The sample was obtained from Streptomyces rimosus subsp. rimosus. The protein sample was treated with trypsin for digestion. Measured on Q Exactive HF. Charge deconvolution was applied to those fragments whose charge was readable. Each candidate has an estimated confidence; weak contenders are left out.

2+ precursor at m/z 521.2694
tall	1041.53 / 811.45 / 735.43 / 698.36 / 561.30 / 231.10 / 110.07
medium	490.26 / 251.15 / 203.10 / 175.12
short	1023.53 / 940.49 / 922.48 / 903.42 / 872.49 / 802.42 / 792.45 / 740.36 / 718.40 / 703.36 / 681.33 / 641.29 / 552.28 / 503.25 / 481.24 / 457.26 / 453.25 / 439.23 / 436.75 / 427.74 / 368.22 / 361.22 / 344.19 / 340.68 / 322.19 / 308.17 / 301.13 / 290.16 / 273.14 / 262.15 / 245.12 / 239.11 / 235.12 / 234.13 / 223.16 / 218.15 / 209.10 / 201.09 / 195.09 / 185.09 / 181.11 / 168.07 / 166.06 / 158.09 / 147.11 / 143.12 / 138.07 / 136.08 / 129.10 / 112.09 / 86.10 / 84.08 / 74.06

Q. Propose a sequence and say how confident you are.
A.
1. TELHAEVSR 0.99

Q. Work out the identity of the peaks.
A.
| m/z | ion |
|---|---|
| 74.06 | a1 |
| 86.10 | immonium L/I |
| 110.07 | immonium H |
| 112.09 | immonium R-NH3 |
| 158.09 | y1-NH3 |
| 175.12 | y1 |
| 181.11 | int. HA-CO |
| 201.09 | int. AE |
| 203.10 | a2 |
| 209.10 | int. HA |
| 223.16 | int. LH-CO |
| 231.10 | b2 |
| 245.12 | y2-NH3 |
| 251.15 | int. LH |
| 262.15 | y2 |
| 322.19 | int. LHA |
| 340.68 | y6-H2O++ |
| 344.19 | b3 |
| 361.22 | y3 |
| 453.25 | a4 |
| 481.24 | b4 |
| 490.26 | y4 |
| 552.28 | b5 |
| 561.30 | y5 |
| 681.33 | b6 |
| 698.36 | y6 |
| 811.45 | y7 |
| 922.48 | y8-H2O |
| 940.49 | y8 |
| 1041.53 | precursor |

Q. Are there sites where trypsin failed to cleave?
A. No.

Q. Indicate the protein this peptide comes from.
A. RNA polymerase-binding transcription factor DksA (dksA, A0ABY3Z8R8), residues 183 to 191.

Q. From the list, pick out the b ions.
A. b2, b3, b4, b5 and b6.

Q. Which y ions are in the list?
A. y1, y2, y3, y4, y5, y6, y7 and y8.